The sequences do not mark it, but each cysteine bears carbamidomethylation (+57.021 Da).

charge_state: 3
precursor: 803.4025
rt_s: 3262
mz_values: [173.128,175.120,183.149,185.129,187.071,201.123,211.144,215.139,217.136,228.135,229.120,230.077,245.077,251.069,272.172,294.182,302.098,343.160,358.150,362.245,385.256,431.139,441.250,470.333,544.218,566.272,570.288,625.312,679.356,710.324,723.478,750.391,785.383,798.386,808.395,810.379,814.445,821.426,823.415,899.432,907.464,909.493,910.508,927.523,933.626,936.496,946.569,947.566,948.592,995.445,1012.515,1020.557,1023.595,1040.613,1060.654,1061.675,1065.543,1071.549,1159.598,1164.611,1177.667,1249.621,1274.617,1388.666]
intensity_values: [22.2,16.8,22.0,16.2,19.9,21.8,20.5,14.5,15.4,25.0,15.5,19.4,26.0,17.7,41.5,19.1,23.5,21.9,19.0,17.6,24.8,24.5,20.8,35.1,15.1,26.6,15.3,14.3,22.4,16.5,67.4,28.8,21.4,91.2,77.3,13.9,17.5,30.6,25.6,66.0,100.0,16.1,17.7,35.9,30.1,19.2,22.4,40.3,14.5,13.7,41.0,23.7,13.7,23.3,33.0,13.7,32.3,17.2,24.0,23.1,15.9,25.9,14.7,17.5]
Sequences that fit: {"NVQHSLEVINDFLTPMEFFK": "near certain"}
Precursor error: -1.1 ppm; Cleavages seen: 13 of 19; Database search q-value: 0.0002; Protein: JmjC domain-containing protein (PMEA_00009243, A0AAU9WQ52); Stretches of unproven order: N1-S5, P15-M16, F19-K20
Ions assigned: y2 (294.182); internal-IND (343.160); y3 (441.250); b5 (566.272); y4 (570.288); b11++ (625.312); b6 (679.356); y6 (798.386); b7 (808.395); y7 (899.432); b8 (907.464); y8 (1012.515); b9 (1020.557); y9 (1159.598); b11 (1249.621); y10 (1274.617); y11 (1388.666)

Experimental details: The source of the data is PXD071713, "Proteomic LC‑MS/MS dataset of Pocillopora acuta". The material is from Pocillopora acuta. Recorded for this sample: material: whole larvae (pool of 10); time: stage 4 settler. Protein digestion was performed with trypsin. The instrument in this experiment was Q Exactive HF; ions were fragmented by HCD.